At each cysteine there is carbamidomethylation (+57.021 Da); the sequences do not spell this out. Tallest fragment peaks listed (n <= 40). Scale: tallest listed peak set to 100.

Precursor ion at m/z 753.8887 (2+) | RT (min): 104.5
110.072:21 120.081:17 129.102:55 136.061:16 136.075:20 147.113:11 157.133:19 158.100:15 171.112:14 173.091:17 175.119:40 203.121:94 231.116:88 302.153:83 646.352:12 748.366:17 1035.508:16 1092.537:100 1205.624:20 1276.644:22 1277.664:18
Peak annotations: {"129.10": "y1-H2O", "147.11": "y1", "171.11": "int(VA)", "203.12": "a2", "231.12": "b2", "302.15": "b3", "748.37": "y6", "1035.51": "y9", "1092.54": "y10", "1205.62": "y11", "1276.64": "y12"}
Sequences that fit: {"MVALGSSLEETEIK": "90%"}
Molecular formula: C64H111N15O24S
Calculated monoisotopic mass: 1505.7647 Da
Precursor mass error: -1.2 ppm
Explained intensity: 73%
Cleavages seen: 6 of 13
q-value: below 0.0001
Stretches of unproven order: M1-V2, S6-L8, E9-I13

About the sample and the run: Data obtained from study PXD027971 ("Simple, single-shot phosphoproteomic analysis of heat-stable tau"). Species listed for the study: Macaca mulatta and Rattus norvegicus. The sample: material: dorsolateral prefrontal cortex; time: 7 years of age; age group: young; extract: heat-stable fraction, total lysate (unenriched). The proteins had been digested by trypsin. What were the spectra measured on? Q Exactive.